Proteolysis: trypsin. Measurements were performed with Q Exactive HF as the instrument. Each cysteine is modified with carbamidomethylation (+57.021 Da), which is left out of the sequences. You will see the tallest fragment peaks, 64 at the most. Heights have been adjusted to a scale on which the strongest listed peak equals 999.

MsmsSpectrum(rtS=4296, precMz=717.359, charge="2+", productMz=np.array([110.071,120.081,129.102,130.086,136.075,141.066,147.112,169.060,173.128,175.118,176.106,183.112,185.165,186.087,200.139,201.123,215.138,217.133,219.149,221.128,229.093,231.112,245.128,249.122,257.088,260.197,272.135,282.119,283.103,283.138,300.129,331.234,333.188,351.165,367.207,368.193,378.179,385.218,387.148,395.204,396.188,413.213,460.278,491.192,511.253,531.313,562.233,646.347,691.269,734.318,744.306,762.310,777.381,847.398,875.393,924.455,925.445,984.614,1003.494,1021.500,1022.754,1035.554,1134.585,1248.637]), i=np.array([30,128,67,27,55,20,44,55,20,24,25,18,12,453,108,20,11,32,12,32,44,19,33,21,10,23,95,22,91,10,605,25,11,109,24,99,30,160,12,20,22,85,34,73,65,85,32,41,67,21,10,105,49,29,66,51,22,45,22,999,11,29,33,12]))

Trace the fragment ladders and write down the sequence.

With a charge of 2+, the precursor at m/z 717.359 amounts to 1432.703 Da as a neutral molecule.

y series, read from the C-terminus, beginning at water plus a proton (19.018):
y1 147.112: +128.094 = K
y2 260.197: +113.085 = L/I
y3 331.234: +71.037 = A
y4 460.278: +129.044 = E
y5 531.313: +71.035 = A
y7 777.381: +246.068 = possibly D + M (order not shown)
y8 924.455: +147.074 = F
y9 1021.500: +97.045 = P
y10 1134.585: +113.085 = L/I
y11 1248.637: +114.052 = N
What is left from the last y ion to MH+: 185.07 = possibly A + N, or G + Q (order not shown)

b series, read from the N-terminus, beginning at a proton (1.007):
b2 186.087: +185.080 = possibly A + N, or G + Q (order not shown)
b3 300.129: +114.042 = N
b4 413.213: +113.084 = L/I

Putting the steps together: [185.080]NLPF[246.068]AEALK. This is not a full sequence. Mass does not tell L from I, so L stands for either.

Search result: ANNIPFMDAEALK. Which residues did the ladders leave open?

- AN: calculated 185.080, observed 185.080
- MD: calculated 246.067, observed 246.068
Peptide mass: 1432.702 Da (calculated).

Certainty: 0.99
Peak assignments: 1021.500 -> y9, 300.129 -> b3, 186.087 -> b2, 385.218 -> a4, 120.081 -> imm. F, 272.135 -> a3, 283.103 -> b3-17, 413.213 -> b4, 531.313 -> y5, 491.192 -> internal PFMD, 129.102 -> y1-18, 511.253 -> y9^2, 169.060 -> b2-17, 924.455 -> y8, 777.381 -> y7, 147.112 -> y1, 229.093 -> internal NN, 460.278 -> y4, 245.128 -> internal PF, 1134.585 -> y10, 217.133 -> internal PF-28, 562.233 -> internal PFMDA, 130.086 -> y1-17, 331.234 -> y3, 260.197 -> y2, 282.119 -> b3-18, 1003.494 -> y9-18, 396.188 -> b4-17, 395.204 -> b4-18, 387.148 -> internal DAEA, 1248.637 -> y11